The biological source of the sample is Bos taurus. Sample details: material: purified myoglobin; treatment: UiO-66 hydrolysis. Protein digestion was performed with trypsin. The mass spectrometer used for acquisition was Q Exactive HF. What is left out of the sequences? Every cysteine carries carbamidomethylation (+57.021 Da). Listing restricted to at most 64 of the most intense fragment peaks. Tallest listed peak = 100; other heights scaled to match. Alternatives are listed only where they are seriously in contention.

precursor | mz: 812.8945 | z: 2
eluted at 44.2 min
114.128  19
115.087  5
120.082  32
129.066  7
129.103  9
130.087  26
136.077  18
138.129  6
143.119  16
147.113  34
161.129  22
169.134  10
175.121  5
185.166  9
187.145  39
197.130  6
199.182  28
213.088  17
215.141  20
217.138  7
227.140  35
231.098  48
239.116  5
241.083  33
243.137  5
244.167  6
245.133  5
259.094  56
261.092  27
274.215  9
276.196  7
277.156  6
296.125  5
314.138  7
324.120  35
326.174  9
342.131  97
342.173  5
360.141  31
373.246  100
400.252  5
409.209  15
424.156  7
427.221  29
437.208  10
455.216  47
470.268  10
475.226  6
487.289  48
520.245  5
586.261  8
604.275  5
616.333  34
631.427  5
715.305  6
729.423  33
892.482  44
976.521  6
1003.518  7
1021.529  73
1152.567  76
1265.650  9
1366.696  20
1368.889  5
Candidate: unidentified